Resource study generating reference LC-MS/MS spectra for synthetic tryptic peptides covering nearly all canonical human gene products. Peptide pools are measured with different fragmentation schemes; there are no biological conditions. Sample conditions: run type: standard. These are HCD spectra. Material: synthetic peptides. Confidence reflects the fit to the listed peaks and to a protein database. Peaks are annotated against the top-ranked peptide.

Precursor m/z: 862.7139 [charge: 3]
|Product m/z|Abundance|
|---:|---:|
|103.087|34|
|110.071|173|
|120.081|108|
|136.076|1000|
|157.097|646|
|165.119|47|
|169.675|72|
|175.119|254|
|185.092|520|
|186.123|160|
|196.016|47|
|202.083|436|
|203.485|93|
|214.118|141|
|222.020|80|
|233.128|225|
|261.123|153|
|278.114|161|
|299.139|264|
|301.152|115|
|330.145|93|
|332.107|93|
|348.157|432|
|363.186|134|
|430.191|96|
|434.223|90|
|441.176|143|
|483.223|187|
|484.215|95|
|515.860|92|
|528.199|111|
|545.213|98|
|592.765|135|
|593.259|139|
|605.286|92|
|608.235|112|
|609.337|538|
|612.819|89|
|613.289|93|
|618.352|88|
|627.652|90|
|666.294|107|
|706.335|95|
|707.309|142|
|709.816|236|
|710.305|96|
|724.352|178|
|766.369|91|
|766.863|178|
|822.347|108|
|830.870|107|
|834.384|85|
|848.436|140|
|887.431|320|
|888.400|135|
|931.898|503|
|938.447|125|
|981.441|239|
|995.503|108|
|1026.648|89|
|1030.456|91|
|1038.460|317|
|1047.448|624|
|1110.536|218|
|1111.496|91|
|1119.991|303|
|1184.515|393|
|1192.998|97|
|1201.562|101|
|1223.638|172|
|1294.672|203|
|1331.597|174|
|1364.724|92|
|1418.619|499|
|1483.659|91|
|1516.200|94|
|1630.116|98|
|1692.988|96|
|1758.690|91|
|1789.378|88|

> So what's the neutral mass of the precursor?
It is 2585.120 Da, since (m/z − 1.00728) × 3 gives that value.

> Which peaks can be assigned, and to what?
175.119 is y1+ | 609.337 is y5+ | 724.352 is y6+ | 887.431 is y7+ | 1047.448 is y8+ | 1184.515 is y9+ | 592.765 is y9++ | 1331.597 is y10+ | 666.294 is y10++ | 1418.619 is y11+ | 709.816 is y11++ | 830.870 is y13++ | 888.400 is y14++ | 981.441 is y16++ | 1038.460 is y17++ | 1119.991 is y18++ | 185.092 is b2+ | 348.157 is b3+ | 931.898 is b15++ | 186.123 is y3-H2O++ | 822.347 is y13-NH3++ | 1111.496 is y18-NH3++ | 1192.998 is y19-NH3++ | 330.145 is b3-H2O+ | 608.235 is b5-NH3+ | 707.309 is b6-NH3+ | 157.097 is a2+ | 214.118 is internal NV | 233.128 is internal PY-CO | 261.123 is internal PY | 278.114 is internal YN | 301.152 is internal NVS | 332.107 is internal SDE | 441.176 is internal YYN | 110.071 is H immonium | 120.081 is F immonium | 136.076 is Y immonium

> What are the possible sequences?
- SPYYNVSDEISFHC(+57.02)YDGYTLR, probability 99%

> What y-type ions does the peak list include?
y1, y5, y6, y7, y8, y9, y10, y11, y13, y14, y16, y17 and y18.